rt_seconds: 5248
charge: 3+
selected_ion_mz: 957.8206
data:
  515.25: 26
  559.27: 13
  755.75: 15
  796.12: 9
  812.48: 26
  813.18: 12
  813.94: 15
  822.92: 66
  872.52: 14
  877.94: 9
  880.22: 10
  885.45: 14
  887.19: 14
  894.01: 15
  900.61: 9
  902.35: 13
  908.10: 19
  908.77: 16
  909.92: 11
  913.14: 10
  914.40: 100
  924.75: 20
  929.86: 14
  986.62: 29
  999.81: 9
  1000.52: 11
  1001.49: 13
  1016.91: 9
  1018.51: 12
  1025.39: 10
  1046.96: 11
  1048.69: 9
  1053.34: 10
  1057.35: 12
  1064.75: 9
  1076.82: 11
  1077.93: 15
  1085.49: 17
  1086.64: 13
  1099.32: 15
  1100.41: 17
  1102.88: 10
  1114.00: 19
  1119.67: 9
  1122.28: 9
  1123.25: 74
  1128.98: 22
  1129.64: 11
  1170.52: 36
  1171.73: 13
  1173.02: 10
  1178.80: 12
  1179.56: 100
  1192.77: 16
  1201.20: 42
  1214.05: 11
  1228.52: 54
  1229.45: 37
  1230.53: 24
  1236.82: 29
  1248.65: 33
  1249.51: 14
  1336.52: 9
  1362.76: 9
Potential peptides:
#1 DDGLAGVGC[+57.0215]RVQPGQIYVNKQTPTNAL, probability 99%
Chemical formula: C122H199N37O41S
Monoisotopic mass: 2870.4345 Da
Precursor error: +1.9 ppm
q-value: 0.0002
Neutral mass: 2870.440 Da
Residues the ladder does not order: D1-R10, P13-Q15, P23-A26
Ion assignments: y5 (515.25), b15²⁺ (755.75), b16²⁺ (812.48), y15²⁺ (822.92), y8 (872.52), b17²⁺ (894.01), b26³⁺ (914.40), y9 (986.62), b19²⁺ (1000.52), b10 (1001.49), b20²⁺ (1064.75), y10 (1085.49), y10 isotope (1086.64), b11 (1100.41), b21-H2O²⁺ (1119.67), b21²⁺ (1128.98), b22-H2O²⁺ or b22-NH3²⁺ (1170.52), b22²⁺ (1179.56), b12 (1228.52), b12 isotope (1229.45), y11 (1248.65), y11 isotope (1249.51)

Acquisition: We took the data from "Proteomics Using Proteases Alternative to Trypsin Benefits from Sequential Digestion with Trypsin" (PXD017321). Taxonomy: Schizosaccharomyces pombe OY26. Sample conditions: strain: oy26; material: whole cell lysate; extract: in-gel digest with AspN. Protein cleavage by Asp-N. Run on LTQ Orbitrap Elite, fragmented with CID. Fragment m/z values are accurate only to about 0.5.